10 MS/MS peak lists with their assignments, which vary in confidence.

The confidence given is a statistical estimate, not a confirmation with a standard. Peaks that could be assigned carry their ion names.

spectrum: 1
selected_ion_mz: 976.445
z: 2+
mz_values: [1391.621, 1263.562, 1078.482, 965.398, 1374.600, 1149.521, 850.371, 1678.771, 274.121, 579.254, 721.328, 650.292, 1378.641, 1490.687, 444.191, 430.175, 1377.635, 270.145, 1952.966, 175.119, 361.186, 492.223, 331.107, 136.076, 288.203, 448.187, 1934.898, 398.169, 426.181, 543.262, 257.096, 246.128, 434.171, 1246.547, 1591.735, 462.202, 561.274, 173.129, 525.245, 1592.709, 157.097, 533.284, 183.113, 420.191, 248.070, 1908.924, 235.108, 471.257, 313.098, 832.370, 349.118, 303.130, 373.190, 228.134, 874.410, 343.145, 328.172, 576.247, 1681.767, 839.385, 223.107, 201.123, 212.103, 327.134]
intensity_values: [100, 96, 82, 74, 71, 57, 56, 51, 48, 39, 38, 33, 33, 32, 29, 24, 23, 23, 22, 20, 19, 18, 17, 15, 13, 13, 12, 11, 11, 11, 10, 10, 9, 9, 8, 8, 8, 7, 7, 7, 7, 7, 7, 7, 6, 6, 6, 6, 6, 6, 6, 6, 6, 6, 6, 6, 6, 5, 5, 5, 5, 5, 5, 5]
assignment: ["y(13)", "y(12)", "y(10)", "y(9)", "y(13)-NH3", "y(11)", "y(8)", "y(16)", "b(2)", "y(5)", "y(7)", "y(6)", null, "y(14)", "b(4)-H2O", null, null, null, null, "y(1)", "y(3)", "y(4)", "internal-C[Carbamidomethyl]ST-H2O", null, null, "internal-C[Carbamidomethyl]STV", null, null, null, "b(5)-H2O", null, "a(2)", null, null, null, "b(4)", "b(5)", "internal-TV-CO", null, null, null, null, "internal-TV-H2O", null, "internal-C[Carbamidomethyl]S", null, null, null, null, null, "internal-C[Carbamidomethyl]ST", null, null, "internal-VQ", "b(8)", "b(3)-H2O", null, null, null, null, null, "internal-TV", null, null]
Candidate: IC[Carbamidomethyl]STVQNALDEAASMGER
ID confidence: near certain, 99%
Other candidates: none found

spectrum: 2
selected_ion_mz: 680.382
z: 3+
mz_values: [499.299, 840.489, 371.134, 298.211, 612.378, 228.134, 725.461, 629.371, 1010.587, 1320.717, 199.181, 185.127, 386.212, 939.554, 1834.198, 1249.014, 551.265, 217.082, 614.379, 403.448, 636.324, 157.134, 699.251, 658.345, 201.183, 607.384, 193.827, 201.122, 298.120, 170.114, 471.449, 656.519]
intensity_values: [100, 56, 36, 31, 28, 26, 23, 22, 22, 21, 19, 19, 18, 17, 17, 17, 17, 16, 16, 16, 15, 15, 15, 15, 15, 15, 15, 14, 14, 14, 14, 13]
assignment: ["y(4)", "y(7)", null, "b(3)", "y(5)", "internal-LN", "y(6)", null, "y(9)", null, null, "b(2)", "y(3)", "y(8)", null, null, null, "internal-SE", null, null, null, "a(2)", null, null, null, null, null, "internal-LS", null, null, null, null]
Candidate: ALILSQWSEAVDLILNPR picked at isotope +1
ID confidence: near certain, 98%
Other candidates: none found

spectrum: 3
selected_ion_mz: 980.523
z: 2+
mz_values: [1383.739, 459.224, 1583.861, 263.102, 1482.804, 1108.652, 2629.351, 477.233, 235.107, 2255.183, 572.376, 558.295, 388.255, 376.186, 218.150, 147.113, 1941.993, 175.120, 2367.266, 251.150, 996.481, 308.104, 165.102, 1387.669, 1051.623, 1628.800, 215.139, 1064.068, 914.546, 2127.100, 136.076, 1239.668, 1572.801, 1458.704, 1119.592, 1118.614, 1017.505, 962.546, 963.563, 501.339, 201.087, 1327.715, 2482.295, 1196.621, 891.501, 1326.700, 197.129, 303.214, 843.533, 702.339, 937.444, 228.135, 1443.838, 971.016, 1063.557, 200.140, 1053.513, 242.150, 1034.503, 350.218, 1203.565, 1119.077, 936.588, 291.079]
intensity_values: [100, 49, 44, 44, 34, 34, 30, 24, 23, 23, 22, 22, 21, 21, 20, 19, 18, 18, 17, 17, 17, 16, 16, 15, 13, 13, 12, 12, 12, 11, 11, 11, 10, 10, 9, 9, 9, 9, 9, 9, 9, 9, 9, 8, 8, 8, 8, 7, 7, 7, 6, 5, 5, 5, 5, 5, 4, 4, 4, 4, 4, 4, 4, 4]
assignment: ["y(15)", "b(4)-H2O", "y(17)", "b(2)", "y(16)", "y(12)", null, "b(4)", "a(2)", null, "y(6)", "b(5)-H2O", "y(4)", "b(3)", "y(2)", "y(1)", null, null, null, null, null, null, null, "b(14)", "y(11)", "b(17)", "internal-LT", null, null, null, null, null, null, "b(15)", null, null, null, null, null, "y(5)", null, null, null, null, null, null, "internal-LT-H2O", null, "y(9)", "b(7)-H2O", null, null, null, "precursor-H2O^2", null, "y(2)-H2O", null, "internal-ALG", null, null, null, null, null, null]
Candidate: DFLTVGSMGHASAIALGIAK picked at isotope +1
ID confidence: near certain, 99%
Other candidates: none found

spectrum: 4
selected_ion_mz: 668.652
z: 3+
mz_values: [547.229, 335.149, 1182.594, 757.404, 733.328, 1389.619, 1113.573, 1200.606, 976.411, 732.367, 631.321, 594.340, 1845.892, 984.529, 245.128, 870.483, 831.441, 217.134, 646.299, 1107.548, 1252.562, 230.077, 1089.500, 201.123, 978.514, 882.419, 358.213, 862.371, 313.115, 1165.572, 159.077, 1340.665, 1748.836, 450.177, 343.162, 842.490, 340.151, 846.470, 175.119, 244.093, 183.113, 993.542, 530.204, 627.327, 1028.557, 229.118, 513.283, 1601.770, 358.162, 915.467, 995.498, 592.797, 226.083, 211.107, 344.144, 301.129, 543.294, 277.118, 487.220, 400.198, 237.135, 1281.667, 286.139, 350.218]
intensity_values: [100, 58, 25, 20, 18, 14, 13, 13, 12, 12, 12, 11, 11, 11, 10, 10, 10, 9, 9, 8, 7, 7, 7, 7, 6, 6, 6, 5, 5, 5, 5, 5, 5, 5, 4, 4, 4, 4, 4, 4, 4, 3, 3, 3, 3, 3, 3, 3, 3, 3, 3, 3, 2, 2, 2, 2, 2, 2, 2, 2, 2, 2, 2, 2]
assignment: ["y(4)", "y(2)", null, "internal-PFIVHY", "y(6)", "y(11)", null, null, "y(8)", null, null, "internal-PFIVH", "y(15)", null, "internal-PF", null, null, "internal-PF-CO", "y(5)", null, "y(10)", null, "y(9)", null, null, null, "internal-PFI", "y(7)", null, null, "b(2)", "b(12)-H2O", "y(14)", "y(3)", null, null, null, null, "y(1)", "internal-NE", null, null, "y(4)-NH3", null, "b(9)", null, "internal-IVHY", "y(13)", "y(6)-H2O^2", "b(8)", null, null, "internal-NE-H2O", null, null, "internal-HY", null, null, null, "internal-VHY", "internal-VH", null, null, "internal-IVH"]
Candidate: ASPFIVHYINESVPDC[Carbamidomethyl]R
ID confidence: very likely, 90%
Other candidates: none found

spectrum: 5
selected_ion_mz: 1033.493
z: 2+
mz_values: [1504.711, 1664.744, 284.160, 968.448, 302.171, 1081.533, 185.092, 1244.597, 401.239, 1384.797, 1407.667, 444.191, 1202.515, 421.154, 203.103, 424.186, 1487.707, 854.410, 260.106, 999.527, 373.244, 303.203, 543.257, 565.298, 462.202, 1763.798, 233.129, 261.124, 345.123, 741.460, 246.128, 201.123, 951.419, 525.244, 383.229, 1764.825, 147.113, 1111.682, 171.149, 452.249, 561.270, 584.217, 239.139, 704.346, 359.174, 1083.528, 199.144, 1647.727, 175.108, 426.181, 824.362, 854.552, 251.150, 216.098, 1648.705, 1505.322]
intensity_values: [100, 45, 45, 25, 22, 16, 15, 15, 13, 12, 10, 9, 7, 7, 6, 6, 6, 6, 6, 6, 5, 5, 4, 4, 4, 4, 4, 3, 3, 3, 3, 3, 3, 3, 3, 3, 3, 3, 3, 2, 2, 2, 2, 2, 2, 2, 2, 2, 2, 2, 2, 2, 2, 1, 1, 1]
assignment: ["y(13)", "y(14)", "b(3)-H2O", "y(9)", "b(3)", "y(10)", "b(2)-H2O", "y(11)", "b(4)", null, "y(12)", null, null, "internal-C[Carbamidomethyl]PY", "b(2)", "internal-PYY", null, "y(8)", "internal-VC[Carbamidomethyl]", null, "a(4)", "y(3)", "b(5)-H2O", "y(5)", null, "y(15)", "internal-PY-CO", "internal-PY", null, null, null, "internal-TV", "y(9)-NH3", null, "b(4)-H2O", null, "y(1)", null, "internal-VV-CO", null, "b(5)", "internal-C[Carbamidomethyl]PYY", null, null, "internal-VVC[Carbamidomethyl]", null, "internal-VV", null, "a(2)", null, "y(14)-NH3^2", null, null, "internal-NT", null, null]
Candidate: TTVVC[Carbamidomethyl]PYYINTGMFDGVK picked at isotope +1
ID confidence: near certain, 99%
Other candidates: none found

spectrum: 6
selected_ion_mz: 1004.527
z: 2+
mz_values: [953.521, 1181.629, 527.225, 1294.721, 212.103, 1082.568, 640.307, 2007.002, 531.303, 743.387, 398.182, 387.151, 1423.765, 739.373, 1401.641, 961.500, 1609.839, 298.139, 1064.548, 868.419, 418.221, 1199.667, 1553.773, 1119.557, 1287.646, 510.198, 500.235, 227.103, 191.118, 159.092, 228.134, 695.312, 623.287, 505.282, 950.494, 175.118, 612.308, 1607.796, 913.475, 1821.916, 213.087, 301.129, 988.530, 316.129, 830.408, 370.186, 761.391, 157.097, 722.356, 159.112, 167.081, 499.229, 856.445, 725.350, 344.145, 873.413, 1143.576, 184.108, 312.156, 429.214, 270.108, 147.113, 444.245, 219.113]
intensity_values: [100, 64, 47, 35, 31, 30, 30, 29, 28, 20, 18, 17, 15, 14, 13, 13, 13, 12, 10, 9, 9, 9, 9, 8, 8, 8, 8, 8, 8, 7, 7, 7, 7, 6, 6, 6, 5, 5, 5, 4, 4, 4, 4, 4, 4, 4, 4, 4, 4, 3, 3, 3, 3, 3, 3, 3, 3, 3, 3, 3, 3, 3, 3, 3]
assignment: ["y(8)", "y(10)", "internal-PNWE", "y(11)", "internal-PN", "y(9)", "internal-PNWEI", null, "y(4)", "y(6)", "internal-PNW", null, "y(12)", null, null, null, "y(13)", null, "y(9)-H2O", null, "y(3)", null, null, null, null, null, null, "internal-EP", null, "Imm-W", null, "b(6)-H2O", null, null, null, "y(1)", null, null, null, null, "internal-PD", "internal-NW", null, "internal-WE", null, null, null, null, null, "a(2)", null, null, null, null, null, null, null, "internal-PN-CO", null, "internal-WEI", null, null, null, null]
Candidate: SVPNWEIVEPLPDIGWR picked at isotope +1
ID confidence: very likely, 90%
Other candidates: none found

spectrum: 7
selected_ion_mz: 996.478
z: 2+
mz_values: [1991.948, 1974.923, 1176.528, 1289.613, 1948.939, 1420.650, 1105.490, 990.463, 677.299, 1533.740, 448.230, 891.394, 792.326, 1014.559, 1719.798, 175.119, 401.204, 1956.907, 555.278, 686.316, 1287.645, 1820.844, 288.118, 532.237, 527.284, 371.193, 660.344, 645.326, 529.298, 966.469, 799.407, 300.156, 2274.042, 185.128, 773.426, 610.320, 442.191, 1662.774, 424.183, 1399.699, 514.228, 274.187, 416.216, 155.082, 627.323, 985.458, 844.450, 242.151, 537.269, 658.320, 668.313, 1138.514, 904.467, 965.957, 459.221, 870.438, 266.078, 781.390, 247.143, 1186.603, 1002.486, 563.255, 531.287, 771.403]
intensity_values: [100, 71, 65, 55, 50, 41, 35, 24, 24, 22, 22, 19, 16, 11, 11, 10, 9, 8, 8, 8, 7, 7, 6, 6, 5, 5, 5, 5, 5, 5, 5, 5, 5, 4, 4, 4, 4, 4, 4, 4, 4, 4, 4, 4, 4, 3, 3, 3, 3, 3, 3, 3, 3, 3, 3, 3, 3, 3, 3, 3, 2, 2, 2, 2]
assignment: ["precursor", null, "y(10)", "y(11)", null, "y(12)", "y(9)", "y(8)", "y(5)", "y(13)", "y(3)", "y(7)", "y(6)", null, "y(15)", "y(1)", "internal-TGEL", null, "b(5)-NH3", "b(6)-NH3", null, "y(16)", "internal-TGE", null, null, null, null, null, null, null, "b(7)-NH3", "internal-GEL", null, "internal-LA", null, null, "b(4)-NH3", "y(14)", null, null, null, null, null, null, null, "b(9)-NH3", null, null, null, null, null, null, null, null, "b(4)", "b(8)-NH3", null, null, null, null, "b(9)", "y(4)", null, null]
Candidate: [Carbamyl]-KTGELMLADVVDNDSWR
ID confidence: very likely, 85%
Other candidates: another sequence or form (long shot, 15%)

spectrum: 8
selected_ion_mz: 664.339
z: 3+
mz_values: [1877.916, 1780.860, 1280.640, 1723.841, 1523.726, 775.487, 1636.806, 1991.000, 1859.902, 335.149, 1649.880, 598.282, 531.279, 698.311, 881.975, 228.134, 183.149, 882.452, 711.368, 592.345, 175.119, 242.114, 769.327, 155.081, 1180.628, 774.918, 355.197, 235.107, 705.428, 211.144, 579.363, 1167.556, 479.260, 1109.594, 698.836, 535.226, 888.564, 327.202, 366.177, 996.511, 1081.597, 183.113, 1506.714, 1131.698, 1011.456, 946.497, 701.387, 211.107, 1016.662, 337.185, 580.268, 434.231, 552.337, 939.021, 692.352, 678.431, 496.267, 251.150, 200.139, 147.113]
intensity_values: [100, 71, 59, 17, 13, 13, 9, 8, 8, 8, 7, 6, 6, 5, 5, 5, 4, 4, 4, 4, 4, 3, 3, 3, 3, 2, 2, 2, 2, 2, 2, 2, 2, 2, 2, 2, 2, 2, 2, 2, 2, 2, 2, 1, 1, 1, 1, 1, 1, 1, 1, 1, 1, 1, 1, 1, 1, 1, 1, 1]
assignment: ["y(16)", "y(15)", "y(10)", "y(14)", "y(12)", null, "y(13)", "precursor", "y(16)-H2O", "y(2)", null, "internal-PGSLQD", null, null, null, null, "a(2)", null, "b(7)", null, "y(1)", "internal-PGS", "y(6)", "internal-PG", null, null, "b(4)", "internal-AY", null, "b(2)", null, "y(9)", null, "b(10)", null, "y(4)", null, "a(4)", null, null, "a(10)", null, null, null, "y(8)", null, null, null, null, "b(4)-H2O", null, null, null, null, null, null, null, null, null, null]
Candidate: LPGSLQDIRELAYAEC[Carbamidomethyl]R
ID confidence: likely, 75%
Other candidates: another sequence or form (long shot, 25%)

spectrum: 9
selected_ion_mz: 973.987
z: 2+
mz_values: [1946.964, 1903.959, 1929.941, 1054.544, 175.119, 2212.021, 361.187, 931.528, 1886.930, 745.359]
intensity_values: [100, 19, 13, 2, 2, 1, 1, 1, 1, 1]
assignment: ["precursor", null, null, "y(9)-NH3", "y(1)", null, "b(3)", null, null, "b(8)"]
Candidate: [Carbamyl]-FLGAAGNAMPTSC[Carbamidomethyl]VPVRR
ID confidence: long shot, 35%
Other candidates: another sequence or form (likely, 65%)

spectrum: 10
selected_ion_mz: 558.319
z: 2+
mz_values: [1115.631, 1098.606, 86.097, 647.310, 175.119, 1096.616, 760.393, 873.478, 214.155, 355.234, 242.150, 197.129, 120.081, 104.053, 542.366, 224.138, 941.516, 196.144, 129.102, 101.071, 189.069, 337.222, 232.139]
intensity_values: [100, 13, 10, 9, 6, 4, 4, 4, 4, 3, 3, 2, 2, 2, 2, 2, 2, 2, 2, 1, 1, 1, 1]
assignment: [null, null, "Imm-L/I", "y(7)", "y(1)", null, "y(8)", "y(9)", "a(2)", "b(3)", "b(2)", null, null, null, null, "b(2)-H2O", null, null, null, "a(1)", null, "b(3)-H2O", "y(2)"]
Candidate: QLLIGATGEGR picked at isotope +1
ID confidence: very likely, 85%
Other candidates: another sequence or form (long shot, 15%)

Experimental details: The sample originates from Nematostella vectensis. Protease for the digest: trypsin. Instrument used: Q Exactive. Note that fragments of known charge are reported as if singly charged.